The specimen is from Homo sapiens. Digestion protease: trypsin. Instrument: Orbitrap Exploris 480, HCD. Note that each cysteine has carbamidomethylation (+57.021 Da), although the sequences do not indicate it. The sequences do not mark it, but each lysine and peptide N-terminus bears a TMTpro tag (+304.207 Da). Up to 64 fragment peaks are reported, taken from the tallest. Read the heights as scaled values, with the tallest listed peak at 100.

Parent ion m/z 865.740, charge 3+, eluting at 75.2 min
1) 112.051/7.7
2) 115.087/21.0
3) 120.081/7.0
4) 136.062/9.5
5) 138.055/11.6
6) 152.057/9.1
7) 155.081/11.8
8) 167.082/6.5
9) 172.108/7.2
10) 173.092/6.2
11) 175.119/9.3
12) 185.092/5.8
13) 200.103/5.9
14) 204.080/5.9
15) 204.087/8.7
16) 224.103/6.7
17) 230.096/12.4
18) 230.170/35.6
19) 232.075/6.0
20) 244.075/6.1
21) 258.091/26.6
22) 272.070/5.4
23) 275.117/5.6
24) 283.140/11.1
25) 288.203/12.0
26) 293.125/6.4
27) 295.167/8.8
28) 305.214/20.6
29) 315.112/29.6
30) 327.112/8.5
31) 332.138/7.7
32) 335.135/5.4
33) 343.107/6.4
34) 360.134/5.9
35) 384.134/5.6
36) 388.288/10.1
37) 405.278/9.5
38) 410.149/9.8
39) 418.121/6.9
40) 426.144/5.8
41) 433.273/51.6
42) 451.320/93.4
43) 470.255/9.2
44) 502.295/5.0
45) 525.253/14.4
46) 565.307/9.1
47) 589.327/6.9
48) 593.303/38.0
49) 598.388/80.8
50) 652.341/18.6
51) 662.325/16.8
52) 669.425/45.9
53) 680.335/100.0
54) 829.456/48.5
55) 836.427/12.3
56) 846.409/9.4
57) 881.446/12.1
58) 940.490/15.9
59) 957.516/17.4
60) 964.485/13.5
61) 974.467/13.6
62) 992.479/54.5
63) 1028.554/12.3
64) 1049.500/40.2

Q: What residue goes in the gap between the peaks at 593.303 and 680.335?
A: Observed 87.032, residue mass 87.032, matched to serine (S).

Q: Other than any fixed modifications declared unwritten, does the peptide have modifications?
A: No.

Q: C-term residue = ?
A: Lysine [K].

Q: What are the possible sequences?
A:
1. QCSPSQGPCCTAQCAFK (99%)

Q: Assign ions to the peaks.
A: 680.335 = b3, 451.320 = y1, 598.388 = y2, 992.479 = b6, 433.273 = b1, 829.456 = y4, 669.425 = y3, 1049.500 = b7, 593.303 = b2, 315.112 = GPC internal, 258.091 = PC internal, 305.214 = cleaved tag, 652.341 = a3, 957.516 = y5, 662.325 = b3-H2O, 940.490 = y5-NH3, 974.467 = b6-H2O, 964.485 = a6, 230.096 = PC-CO internal, 1028.554 = y6, 155.081 = GP internal, 283.140 = QGP internal, 405.278 = a1, 846.409 = b5-H2O, 565.307 = y7 2+, 172.108 = AQ-CO internal, 120.081 = Imm-F, 418.121 = PCC internal, 167.082 = SP-H2O internal, 173.092 = TA internal, 232.075 = CA internal, 200.103 = AQ internal, 360.134 = AQC internal, 204.080 = CA-CO internal, 185.092 = SP internal

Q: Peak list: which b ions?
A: b1, b2, b3, b6 and b7.

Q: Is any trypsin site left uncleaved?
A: Zero missed sites.

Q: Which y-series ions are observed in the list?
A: y1, y2, y3, y4, y5, y6 and y7.